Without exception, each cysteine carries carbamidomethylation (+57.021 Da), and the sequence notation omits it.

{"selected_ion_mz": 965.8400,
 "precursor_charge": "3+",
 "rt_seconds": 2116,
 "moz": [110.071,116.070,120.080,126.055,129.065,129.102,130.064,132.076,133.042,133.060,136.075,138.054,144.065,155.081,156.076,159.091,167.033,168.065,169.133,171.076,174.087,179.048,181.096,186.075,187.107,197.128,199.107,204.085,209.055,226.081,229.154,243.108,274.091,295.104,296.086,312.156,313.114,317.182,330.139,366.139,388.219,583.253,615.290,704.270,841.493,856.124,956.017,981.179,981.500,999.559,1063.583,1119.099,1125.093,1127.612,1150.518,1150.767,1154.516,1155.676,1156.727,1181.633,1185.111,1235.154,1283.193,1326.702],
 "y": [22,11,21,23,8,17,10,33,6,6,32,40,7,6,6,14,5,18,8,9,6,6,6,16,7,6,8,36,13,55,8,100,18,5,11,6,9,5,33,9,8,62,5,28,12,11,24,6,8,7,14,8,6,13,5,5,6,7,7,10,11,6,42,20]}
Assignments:
243.108 → b2
226.081 → b2-NH3
1283.193 → y27^2
330.139 → b3
1326.702 → y28^2
1063.583 → y23^2
1127.612 → y24^2
841.493 → y17^2
1185.111 → y25^2
313.114 → b3-NH3
1119.099 → y24-NH3^2
1155.676 → y12
999.559 → y21^2
133.060 → y2
312.156 → int(PVD)
317.182 → y4
Top hit: NQSPVDQGATGASQGLLDRKEVLGGVIAGG with an M+1 precursor [90%]
Modifications: none
Monoisotopic mass: 2893.4894 Da
Backbone bonds with an ion: 10 of 29
From protein: Syndecan-1 (SDC1, P18827)
Observed mass: 2894.498 Da (M+1 peak)

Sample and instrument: The sample was prepared from Homo sapiens. Experimental condition: material: urine; clinical group: healthy; extract: endogenous peptide fraction (ultrafiltrate); fraction: fraction 7-9; method: LC-MS/MS, Q Exactive. MS/MS fragmentation: HCD.